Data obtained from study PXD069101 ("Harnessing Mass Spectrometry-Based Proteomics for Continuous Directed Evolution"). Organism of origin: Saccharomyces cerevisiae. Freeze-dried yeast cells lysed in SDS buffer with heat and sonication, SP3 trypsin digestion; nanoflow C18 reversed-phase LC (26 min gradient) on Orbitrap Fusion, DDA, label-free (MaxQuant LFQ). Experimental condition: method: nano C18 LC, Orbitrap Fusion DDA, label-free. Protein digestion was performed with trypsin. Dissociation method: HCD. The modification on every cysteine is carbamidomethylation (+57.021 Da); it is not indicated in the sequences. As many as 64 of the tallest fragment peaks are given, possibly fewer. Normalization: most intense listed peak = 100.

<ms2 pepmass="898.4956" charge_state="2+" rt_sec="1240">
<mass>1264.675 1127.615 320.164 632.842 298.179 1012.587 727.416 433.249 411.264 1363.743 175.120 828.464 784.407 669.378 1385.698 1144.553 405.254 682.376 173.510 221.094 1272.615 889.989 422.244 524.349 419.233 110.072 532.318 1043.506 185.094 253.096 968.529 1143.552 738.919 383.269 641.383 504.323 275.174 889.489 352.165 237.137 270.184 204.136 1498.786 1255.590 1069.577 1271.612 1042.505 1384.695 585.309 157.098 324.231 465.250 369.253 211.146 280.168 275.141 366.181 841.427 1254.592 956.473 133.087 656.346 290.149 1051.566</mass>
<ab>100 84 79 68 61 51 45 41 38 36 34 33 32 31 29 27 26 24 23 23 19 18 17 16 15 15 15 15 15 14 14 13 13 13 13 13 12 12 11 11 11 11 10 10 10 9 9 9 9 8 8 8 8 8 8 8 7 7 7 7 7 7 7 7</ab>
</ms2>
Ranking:
* YGVIVHDIATPNLIDR 0.99
Mods: none | Chemical formula: C81H130N22O24 | Calculated monoisotopic mass: 1794.9628 Da | Mass error: +7.7 ppm | Share of listed intensity explained: 67% | Organism: Saccharomyces cerevisiae | Neutral mass: 1794.977 Da | Residues the ladder does not order: Y1-G2, I8-A9, P11-I14
Identified fragments: 175.120 is y1, 290.149 is y2, 727.416 is y6, 828.464 is y7, 1012.587 is y9, 1127.615 is y10, 1264.675 is y11, 632.842 is y11++, 1363.743 is y12, 682.376 is y12++, 738.919 is y13++, 221.094 is b2, 320.164 is b3, 433.249 is b4, 532.318 is b5, 669.378 is b6, 784.407 is b7, 968.529 is b9, 1069.577 is b10, 1051.566 is b10-H2O, 405.254 is a4, 504.323 is a5, 641.383 is a6, 889.489 is parent-H2O++, 889.989 is parent-NH3++, 157.098 is internal-GV, 237.137 is internal-VH, 253.096 is internal-HD, 270.184 is internal-GVI, 352.165 is internal-VHD, 366.181 is internal-HDI, 369.253 is internal-GVIV, 465.250 is internal-IVHD, 110.072 is imm. H